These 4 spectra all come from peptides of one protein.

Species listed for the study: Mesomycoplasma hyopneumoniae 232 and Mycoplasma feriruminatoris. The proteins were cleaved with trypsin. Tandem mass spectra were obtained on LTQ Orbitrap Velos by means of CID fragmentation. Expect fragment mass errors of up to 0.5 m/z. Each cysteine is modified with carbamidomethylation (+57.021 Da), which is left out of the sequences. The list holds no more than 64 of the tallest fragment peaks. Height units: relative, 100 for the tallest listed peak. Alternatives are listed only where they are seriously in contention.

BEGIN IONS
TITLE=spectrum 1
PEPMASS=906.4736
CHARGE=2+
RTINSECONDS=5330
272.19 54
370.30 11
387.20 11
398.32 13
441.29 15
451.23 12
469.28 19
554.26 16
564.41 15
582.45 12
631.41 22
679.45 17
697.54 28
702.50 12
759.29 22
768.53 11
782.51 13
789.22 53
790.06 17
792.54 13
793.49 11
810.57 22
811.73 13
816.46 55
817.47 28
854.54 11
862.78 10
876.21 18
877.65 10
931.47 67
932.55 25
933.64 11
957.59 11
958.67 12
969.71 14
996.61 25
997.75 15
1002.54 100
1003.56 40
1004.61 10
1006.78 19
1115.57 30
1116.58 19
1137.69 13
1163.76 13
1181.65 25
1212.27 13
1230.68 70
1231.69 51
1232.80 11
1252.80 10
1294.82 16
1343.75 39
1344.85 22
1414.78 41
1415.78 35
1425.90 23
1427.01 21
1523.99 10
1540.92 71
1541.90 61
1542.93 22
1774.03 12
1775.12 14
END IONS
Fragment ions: {"y2 +PR": 272.19, "y3 +D": 387.20, "y5 +LM": 631.41, "y6 +A": 702.50, "y8 +GG": 816.46, "y9 +D": 931.47, "y10 +A": 1002.54, "y11 +I": 1115.57, "y12 +D": 1230.68, "y13 +I": 1343.75, "y14 +A": 1414.78, "b5": 398.32, "b6 +A": 469.28, "b7 +I": 582.45, "b8 +D": 697.54, "b9 +I": 810.57, "b11 +AD": 996.61, "b14 +GGA": 1181.65, "b15 +L": 1294.82, "b16 +M": 1425.90, "b17 +D": 1540.92, "b7-H2O": 564.41, "b8-H2O": 679.45, "b9-H2O": 792.54, "b14-H2O": 1163.76, "a5": 370.30, "a6": 441.29, "a9": 782.51, "b9 isotope": 811.73, "y8 isotope": 817.47, "y9 isotope": 932.55, "b11 isotope": 997.75, "y10 isotope": 1003.56, "y11 isotope": 1116.58, "y12 isotope": 1231.69, "y13 isotope": 1344.85, "y14 isotope": 1415.78, "b16 isotope": 1427.01, "b17 isotope": 1541.90}
Peptide candidates:
1. LGAGVAIDIADGGALMDPR - 0.99

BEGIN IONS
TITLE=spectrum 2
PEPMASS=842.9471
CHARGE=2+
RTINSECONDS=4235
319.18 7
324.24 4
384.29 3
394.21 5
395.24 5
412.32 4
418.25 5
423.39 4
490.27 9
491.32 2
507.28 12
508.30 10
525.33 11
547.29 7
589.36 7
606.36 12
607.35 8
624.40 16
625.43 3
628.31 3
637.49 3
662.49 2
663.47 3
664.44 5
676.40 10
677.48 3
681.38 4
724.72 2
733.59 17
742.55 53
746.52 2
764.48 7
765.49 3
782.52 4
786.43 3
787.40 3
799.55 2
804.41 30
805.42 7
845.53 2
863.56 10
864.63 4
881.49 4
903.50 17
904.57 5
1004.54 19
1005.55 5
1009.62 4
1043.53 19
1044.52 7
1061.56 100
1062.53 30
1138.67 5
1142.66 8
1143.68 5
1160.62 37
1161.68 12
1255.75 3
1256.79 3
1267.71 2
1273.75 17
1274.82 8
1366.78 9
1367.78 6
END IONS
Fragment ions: {"y3 +GSR": 319.18, "y4 +V": 418.25, "y5 +E": 547.29, "y6 +E": 676.40, "y7 +Q": 804.41, "y8 +V": 903.50, "y9 +T": 1004.54, "y10 +G": 1061.56, "y11 +V": 1160.62, "y12 +L": 1273.75, "y12++": 637.49, "y14++ +PI": 742.55, "y15++ +N": 799.55, "b4": 412.32, "b5 +L": 525.33, "b6 +V": 624.40, "b7 +G": 681.38, "b8 +T": 782.52, "b9 +V": 881.49, "b10 +Q": 1009.62, "b11 +E": 1138.67, "b12 +E": 1267.71, "b13 +V": 1366.78, "y7-H2O": 786.43, "y10-H2O": 1043.53, "y11-H2O": 1142.66, "y12-H2O": 1255.75, "y14-H2O++": 733.59, "b4-H2O": 394.21, "b4-NH3": 395.24, "b5-H2O": 507.28, "b6-H2O": 606.36, "b7-H2O": 663.47, "b7-NH3": 664.44, "b8-H2O": 764.48, "b9-H2O": 863.56, "a4": 384.29, "b6 isotope": 625.43, "y6 isotope": 677.48, "y7 isotope": 805.42, "y8 isotope": 904.57, "y9 isotope": 1005.55, "y10 isotope": 1062.53, "y11 isotope": 1161.68, "y12-H2O isotope": 1256.79, "y12 isotope": 1274.82, "b13 isotope": 1367.78}
Peptide candidates:
1. SNPILVGTVQEEVGSR - 0.99

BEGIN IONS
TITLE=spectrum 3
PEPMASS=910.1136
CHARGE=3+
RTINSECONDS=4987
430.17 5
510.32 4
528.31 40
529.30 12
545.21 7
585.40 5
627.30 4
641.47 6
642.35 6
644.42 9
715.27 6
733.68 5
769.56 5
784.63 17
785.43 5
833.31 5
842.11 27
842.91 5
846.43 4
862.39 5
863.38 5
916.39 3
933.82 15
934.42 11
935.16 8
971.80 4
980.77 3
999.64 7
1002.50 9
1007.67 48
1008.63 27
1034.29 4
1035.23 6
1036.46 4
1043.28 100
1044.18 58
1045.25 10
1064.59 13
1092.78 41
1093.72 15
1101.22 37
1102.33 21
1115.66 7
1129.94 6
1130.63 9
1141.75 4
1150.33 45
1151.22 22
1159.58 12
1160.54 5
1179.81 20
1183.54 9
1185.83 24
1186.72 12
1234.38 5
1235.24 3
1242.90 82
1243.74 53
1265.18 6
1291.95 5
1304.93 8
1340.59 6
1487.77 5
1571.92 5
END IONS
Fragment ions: {"y5": 528.31, "y6 +I": 641.47, "y8 +GA": 769.56, "y10 +TE": 999.64, "y16++": 784.63, "y17++ +D": 842.11, "y19++ +AI": 933.82, "y20++ +F": 1007.67, "y21++ +A": 1043.28, "y22++ +V": 1092.78, "y23++ +D": 1150.33, "y24++ +A": 1185.83, "y25++ +N": 1242.90, "b4": 430.17, "b5 +D": 545.21, "b6 +V": 644.42, "b7 +A": 715.27, "b8 +F": 862.39, "b19++": 980.77, "b22++ +GAI": 1101.22, "b26++": 1291.95, "y5-H2O": 510.32, "b6-NH3": 627.30, "y5 isotope": 529.30}
Peptide candidates:
1. MINADVAFAIDTGASHDTEGAIPGVQK - 0.99

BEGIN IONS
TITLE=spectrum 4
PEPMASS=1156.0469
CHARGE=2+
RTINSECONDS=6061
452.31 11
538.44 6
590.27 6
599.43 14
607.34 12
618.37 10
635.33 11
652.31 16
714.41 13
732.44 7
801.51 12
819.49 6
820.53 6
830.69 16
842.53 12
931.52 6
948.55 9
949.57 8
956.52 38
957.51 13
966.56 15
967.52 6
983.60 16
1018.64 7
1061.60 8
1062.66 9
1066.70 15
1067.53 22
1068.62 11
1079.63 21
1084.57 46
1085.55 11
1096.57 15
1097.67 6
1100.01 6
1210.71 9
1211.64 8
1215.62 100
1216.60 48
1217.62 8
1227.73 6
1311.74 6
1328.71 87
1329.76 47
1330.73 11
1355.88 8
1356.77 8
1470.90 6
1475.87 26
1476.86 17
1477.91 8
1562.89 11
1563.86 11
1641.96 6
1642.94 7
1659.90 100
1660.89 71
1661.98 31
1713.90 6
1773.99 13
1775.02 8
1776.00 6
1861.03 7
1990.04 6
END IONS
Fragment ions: {"y4": 452.31, "y5 +F": 599.43, "y6 +D": 714.41, "y7 +Q": 842.53, "y8 +N": 956.52, "y9 +Q": 1084.57, "y10 +M": 1215.62, "y11 +L": 1328.71, "y12 +F": 1475.87, "y13 +S": 1562.89, "y14 +P": 1659.90, "y14++": 830.69, "y15 +N": 1773.99, "b4": 538.44, "b5 +N": 652.31, "b8 +PSF": 983.60, "b9 +L": 1096.57, "b10 +M": 1227.73, "b11 +Q": 1355.88, "y9-NH3": 1067.53, "y11-NH3": 1311.74, "y14-H2O": 1641.96, "y14-NH3": 1642.94, "b5-NH3": 635.33, "b6-NH3": 732.44, "b7-NH3": 819.49, "b8-NH3": 966.56, "b9-NH3": 1079.63, "b10-NH3": 1210.71, "b16-NH3": 1990.04, "y8 isotope": 957.51, "b8-NH3 isotope": 967.52, "y9-NH3 isotope": 1068.62, "y9 isotope": 1085.55, "b9 isotope": 1097.67, "b10-NH3 isotope": 1211.64, "y10 isotope": 1216.60, "y11 isotope": 1329.76, "b11 isotope": 1356.77, "y12 isotope": 1476.86, "y13 isotope": 1563.86, "y14 isotope": 1660.89, "y15 isotope": 1775.02}
Peptide candidates:
1. IYFNNPSFLMQNQDFFASK - 0.99

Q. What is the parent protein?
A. Endo-1,4-beta-glucanase (celM, Q601F0, Mesomycoplasma hyopneumoniae).

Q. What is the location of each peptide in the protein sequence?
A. IYFNNPSFLMQNQDFFASK (158-176), SNPILVGTVQEEVGSR (201-216), MINADVAFAIDTGASHDTEGAIPGVQK (224-250), LGAGVAIDIADGGALMDPR (251-269).

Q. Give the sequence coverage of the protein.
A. Together they cover 81 out of 356 residues (23%).